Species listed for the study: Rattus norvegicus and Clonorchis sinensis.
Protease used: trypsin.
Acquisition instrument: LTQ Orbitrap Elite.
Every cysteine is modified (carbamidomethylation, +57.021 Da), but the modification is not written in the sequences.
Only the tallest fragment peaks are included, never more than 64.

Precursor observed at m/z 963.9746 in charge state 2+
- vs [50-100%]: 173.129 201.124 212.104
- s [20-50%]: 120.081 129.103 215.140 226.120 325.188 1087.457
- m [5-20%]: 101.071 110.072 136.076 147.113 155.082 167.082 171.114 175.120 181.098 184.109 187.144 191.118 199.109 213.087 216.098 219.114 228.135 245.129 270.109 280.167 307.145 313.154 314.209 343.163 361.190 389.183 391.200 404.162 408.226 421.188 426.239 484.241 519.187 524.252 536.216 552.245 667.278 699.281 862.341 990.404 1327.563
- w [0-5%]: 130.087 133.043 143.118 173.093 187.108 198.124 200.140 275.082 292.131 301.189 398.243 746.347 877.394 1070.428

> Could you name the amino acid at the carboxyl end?
K (lysine).

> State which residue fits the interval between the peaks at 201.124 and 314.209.
The residue matching the gap of 113.085 is leucine or isoleucine (L/I), residue mass 113.084.

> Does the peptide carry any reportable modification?
No.

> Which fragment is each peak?
y1 +K = 147.113; y2 +C = 307.145; y3 +N = 421.188; y4 +D = 536.216; y5 +Y = 699.281; y6 +Y = 862.341; y8 +GA = 990.404; y9 +P = 1087.457; b2 +TV = 201.124; b3 +L = 314.209; y1-H2O = 129.103; y1-NH3 = 130.087; y3-NH3 = 404.162; y4-NH3 = 519.187; y9-NH3 = 1070.428; a2 = 173.129; int. PG = 155.082; int. TP-CO = 171.114; int. TP-H2O = 181.098; int. PN-CO = 184.109; int. LT-CO = 187.144; int. TP = 199.109; int. NL-CO = 200.140; int. PN = 212.104; int. LT = 215.140; int. PGA = 226.120; int. NL = 228.135; int. NC = 275.082; int. GAY = 292.131; int. TPN = 313.154; int. PNL = 325.188; int. PGAY = 389.183; int. LTPN = 426.239; int. PGAYY = 552.245; int. PGAYYD = 667.278; immonium C(cam) = 133.043; immonium Y = 136.076

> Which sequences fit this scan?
{"TVLTPNLTPGAYYDNCK": "very strong, 99%"}

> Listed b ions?
b2 and b3.

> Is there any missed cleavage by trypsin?
None present.

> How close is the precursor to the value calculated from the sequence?
+8.0 ppm, based on a calculated m/z of 963.9669.

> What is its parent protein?
Retinol dehydrogenase 12 (CSKR_104800, A0A3R7FB58, Clonorchis sinensis), residues 310 to 326; it is shared, with other genes numbering 1.